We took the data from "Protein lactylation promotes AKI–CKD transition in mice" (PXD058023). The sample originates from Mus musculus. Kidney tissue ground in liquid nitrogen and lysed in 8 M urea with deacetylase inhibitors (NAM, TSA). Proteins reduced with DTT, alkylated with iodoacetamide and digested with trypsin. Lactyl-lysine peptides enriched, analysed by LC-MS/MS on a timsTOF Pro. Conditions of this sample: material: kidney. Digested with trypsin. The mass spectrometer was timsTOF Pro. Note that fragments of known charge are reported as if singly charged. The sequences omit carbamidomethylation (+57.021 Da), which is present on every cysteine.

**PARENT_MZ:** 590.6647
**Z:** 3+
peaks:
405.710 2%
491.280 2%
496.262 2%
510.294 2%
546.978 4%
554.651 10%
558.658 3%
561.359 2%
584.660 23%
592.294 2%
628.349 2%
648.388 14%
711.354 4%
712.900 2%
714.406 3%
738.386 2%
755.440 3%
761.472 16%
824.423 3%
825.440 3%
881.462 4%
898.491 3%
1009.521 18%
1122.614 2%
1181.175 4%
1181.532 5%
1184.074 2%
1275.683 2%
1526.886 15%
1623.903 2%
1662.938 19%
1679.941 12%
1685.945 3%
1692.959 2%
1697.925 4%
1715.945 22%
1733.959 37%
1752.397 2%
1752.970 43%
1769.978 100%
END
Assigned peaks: y4 at 561.359, y5 at 648.388, y6 at 761.472, y12^2 at 714.406, y13 at 1526.886, b6 at 711.354, b8 at 881.462, b9 at 1009.521, b10 at 1122.614, b14 at 1623.903, y13-NH3^2 at 755.440, b9-H2O^2 at 496.262, parent-H2O^3 at 584.660, parent at 1769.978
Ranking:
1) GWVRPDLGQLSK(hib)VTK 75%
2) GWVRPDLGQLSKVTK(hib) 15%
The peaks do not settle the modification site.
Protein's organism: Mus musculus